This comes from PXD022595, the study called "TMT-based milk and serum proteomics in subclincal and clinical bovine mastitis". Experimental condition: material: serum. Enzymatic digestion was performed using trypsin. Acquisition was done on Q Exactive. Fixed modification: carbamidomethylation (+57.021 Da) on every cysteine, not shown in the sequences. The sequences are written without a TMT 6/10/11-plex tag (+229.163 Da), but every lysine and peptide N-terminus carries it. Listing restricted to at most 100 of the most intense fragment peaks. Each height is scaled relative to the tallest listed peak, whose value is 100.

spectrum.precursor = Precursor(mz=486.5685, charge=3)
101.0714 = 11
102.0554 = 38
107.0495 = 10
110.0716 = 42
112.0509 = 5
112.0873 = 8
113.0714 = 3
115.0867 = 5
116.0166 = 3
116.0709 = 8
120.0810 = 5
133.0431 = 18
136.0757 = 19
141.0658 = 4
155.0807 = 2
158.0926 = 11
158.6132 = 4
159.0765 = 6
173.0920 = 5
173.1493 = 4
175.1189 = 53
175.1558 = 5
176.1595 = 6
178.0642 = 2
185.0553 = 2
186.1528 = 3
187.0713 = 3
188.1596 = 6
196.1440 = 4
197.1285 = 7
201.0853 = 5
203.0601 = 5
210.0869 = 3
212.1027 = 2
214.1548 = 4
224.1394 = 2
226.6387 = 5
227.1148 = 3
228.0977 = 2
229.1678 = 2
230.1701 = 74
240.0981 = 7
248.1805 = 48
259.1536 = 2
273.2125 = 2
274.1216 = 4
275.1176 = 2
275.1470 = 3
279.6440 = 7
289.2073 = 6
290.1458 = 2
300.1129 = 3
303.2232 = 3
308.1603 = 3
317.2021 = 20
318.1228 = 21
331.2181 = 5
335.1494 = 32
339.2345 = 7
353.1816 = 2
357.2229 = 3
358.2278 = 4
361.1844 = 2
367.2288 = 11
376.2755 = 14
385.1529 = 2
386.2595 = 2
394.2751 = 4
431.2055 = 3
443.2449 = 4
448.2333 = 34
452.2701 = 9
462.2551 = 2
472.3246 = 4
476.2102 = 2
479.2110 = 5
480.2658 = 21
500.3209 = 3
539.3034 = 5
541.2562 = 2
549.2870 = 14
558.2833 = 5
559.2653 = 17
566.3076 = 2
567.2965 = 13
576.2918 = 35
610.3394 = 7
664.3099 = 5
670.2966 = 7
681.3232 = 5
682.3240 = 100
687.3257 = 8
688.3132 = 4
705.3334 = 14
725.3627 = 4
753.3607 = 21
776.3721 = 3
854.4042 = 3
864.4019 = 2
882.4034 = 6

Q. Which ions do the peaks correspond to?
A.
mz,ion
175.1189,y1 +R
335.1494,y2 +C
448.2333,y3 +L
576.2918,y4 +Q
705.3334,y5 +E
776.3721,y6 +A
317.2021,b1 +S
480.2658,b2 +Y
567.2965,b3 +S
682.3240,b4 +D
753.3607,b5 +A
882.4034,b6 +E
158.0926,y1-NH3
318.1228,y2-NH3
431.2055,y3-NH3
558.2833,y4-H2O
559.2653,y4-NH3
687.3257,y5-H2O
688.3132,y5-NH3
462.2551,b2-H2O
549.2870,b3-H2O
664.3099,b4-H2O
289.2073,a1
452.2701,a2
539.3034,a3
725.3627,a5
854.4042,a6
159.0765,DA-CO internal
173.0920,AE-CO internal
187.0713,DA internal
201.0853,AE internal
274.1216,LC internal
101.0714,Imm-Q
102.0554,Imm-E
112.0873,Imm-R-NH3
133.0431,Imm-C(cam)
136.0757,Imm-Y
230.1701,intact tag

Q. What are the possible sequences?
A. SYSDAEQLCR
Conf.: almost certain

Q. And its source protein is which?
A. Conglutinin (CGN1, P23805), residues 267 to 276; the same sequence is also encoded elsewhere (other genes: 1).

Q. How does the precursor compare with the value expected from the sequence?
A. Theory gives m/z 486.5679; the error is then +1.2 ppm.

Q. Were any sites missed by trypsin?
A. No.